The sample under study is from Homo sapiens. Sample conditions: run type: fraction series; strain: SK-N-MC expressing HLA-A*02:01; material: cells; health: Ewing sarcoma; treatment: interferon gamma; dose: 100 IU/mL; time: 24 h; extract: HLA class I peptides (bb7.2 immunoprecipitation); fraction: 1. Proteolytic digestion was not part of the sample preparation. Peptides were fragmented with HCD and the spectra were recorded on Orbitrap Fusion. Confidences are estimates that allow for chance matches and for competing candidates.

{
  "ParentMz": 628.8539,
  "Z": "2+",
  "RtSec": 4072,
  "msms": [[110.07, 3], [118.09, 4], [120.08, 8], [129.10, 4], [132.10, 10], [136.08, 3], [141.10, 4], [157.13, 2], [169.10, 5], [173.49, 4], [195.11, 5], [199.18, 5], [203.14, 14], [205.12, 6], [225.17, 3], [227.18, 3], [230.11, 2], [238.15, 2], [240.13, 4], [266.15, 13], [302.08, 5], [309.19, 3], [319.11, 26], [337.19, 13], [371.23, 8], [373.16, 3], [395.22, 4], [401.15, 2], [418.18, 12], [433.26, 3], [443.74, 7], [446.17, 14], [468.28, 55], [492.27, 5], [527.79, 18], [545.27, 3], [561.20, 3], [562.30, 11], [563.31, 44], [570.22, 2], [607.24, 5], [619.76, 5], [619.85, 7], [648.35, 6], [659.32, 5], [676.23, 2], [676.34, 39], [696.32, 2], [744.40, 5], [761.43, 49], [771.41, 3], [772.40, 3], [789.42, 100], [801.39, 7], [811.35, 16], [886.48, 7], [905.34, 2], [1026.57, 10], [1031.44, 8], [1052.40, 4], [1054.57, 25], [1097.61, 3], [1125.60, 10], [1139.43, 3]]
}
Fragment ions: y1 = 132.10 | immonium Y = 136.08 | int PA-CO = 141.10 | int PA = 169.10 | int PP = 195.11 | y2 = 203.14 | int PAA = 240.13 | int PPA = 266.15 | int PPAA = 337.19 | y4 = 371.23 | b6++ = 395.22 | b3 = 433.26 | b7++ = 443.74 | y5 = 468.28 | b8++ = 492.27 | b9++ = 527.79 | b4-NH3 = 545.27 | b4 = 562.30 | b10++ = 563.31 | precursor-H2O++ = 619.85 | a5 = 648.35 | b5-NH3 = 659.32 | b5 = 676.34 | a6 = 761.43 | b6-H2O = 771.41 | b6-NH3 = 772.40 | b6 = 789.42 | b7 = 886.48 | a9 = 1026.57 | b9 = 1054.57 | a10 = 1097.61 | b10 = 1125.60
Rank 1: RLYENLPPAAL
Certainty: high
Alternatives: none found
Modifications: none; Mass error: +0.6 ppm; Taxon: Homo sapiens; Observed mass: 1255.693 Da; Order taken from the database: R1-Y3